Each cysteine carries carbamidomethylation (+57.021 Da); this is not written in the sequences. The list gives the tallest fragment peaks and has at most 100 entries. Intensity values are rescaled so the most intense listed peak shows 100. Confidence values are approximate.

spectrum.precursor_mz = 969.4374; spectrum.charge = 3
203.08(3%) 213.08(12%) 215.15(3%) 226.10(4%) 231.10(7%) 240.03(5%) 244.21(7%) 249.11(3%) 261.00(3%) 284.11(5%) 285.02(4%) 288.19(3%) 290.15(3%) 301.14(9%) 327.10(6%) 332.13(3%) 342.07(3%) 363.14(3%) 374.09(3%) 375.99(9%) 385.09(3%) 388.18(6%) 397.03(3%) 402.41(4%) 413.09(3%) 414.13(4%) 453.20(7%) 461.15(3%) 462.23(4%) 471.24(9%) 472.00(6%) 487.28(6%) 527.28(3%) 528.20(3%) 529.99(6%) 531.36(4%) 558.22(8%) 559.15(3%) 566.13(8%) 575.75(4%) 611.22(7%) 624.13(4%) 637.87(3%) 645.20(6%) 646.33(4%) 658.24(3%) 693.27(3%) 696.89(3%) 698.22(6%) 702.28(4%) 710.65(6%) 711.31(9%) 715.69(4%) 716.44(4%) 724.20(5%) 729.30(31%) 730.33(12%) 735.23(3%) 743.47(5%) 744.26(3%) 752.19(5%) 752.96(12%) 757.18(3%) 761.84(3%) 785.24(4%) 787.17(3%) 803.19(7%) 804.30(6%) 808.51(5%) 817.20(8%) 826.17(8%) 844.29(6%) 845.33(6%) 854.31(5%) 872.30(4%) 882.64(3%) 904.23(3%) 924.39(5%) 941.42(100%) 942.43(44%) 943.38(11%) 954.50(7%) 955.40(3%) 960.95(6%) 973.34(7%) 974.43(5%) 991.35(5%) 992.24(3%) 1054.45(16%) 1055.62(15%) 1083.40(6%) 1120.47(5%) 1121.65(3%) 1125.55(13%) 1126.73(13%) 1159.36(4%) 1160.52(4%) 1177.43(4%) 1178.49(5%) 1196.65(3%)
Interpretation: ASVYHSASSTWNETEMAIPDYIYDR - 99%
PTMs: none
Bonds covered: 13 of 24
Protein: Endospore coat-associated protein YheC (yheC, O07544)
Neutral mass: 2905.290 Da
Residues whose order the peaks leave open: A1-H5, A7-T10, N12-E15, D24-R25
Marked peaks: y2 290.15, y3 453.20, y7++ 471.24, b5 558.22, b5 13C 559.15, y4 566.13, b6 645.20, y5-H2O or b13++ 711.31, y5 729.30, y5 13C 730.33, b15-H2O++ or b15-NH3++ 817.20, b15++ 826.17, y6 844.29, b9-H2O 872.30, y7-NH3 924.39, y7 941.42, y7 13C 942.43, b10 991.35, b10 13C 992.24, y8 1054.45, y9 1125.55, b11 1177.43

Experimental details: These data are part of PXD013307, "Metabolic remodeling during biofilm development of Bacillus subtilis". The origin of the sample is Bacillus subtilis subsp. subtilis NCIB 3610 = ATCC 6051 = DSM 10. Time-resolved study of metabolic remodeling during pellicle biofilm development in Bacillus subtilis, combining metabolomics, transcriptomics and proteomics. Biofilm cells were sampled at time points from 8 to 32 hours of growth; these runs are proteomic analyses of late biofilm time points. Recorded for this sample: strain: NCIB 3610; material: pellicle biofilm cells; time: 32 h. Protein digestion was performed with trypsin. Fragmentation type: HCD. Fragment tolerance: 0.5 m/z.